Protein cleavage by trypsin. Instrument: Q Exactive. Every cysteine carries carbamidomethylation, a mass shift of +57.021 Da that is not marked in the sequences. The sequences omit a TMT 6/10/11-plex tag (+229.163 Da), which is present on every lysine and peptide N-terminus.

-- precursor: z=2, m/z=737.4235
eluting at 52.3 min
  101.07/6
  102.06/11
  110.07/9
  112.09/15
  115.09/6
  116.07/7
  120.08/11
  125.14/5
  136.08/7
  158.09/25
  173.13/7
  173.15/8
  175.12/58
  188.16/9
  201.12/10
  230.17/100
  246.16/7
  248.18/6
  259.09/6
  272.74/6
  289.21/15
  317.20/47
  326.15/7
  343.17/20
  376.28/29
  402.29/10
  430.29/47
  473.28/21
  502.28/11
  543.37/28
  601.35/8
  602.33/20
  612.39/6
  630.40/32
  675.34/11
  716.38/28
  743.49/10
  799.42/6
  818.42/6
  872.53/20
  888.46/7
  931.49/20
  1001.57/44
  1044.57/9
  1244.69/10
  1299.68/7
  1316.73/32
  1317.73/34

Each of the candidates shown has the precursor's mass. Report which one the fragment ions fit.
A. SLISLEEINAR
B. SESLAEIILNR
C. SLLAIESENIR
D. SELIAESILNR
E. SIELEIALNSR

A, peptide SLISLEEINAR. How many b and y ions match? 13 for A, 2 for B, 6 for C, 2 for D and 4 for E.

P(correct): 99%
Labelled peaks: tag ion at 230.17 | y1 at 175.12 | b2 at 430.29 | b1 at 317.20 | b7 at 1001.57 | b4 at 630.40 | b3 at 543.37 | y1-NH3 at 158.09 | y4 at 473.28 | y3-NH3 at 343.17 | b6 at 872.53 | y5 at 602.33 | y8 at 931.49 | imm. R-NH3 at 112.09 | a1 at 289.21 | imm. E at 102.06 | internal-IS at 201.12 | a2 at 402.29 | b5 at 743.49 | y9 at 1044.57 | y2 at 246.16 | internal-IS-CO at 173.13 | b4-H2O at 612.39 | internal-EE at 259.09
Further peaks fit a co-eluting peptide: GTGGVDTAAVGGVFDISNADR/3 at m/z 736.70, with b4 at 502.28 | b5 at 601.35 | y6 at 675.34 | b6 at 716.38 | b8 at 888.46